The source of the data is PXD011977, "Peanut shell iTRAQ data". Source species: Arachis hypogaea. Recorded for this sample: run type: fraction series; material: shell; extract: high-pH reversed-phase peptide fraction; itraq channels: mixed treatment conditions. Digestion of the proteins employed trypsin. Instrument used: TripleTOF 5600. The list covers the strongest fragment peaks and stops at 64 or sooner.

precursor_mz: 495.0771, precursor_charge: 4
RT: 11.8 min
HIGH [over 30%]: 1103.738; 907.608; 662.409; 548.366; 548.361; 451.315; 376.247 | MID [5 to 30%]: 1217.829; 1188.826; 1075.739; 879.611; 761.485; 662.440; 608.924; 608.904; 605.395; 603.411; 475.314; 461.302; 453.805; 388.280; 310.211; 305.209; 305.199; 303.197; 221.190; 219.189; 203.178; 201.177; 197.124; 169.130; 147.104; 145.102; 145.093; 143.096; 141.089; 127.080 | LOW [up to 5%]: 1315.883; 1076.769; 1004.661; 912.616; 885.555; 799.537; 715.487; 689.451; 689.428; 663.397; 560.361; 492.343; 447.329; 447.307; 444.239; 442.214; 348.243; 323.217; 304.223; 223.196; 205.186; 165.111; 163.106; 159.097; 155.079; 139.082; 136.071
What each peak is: {"451.315": "y1", "548.366": "y2", "605.395": "y3", "303.197": "y3(2+)", "662.409": "y4", "761.485": "y5", "376.247": "b1", "475.314": "b2", "907.608": "b3", "1004.661": "b4", "1103.738": "b5", "608.904": "b6(2+)", "1315.883": "b7", "879.611": "a3", "1075.739": "a5", "155.079": "internal-GP", "310.211": "internal-PVI", "305.209": "whole tag"}
Possible identities:
  [+304.2054]-AVK[+304.2054]PVIVGGPK[+304.2054] - very likely, 90%
  [+304.2054]-AVK[+304.2054]PVLVGGPK[+304.2054] - long shot, 10%
Monoisotopic mass: 1976.2914 Da | Precursor mass error: -6.1 ppm